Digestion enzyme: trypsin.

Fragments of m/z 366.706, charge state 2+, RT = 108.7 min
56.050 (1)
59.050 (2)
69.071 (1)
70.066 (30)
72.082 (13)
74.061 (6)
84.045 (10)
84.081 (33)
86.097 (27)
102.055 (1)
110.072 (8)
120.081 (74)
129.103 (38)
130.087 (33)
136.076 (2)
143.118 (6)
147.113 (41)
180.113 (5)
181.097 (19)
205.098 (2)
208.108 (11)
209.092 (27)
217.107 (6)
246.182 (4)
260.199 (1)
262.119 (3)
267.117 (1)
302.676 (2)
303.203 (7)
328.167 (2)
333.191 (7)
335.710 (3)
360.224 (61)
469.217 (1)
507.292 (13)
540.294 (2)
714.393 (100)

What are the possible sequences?
QPFGGVK (0.99)

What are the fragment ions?
70.066: imm(P); 72.082: imm(V); 84.045: imm(Q-17); 84.081: imm(K-17); 120.081: imm(F); 129.103: y1-18; 130.087: y1-17; 147.113: y1; 205.098: internal FG; 208.108: b2-18; 209.092: b2-17; 246.182: y2; 262.119: internal FGG; 302.676: y6(2+); 303.203: y3; 360.224: y4; 469.217: b5-18; 507.292: y5

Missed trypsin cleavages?
Count: 0.

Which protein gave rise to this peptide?
L-glutamate gamma-semialdehyde dehydrogenase (F7218_02085, A0A7K1NZN3, Helicobacter pylori), residues 937 to 943; number of other genes with the same peptide: 25.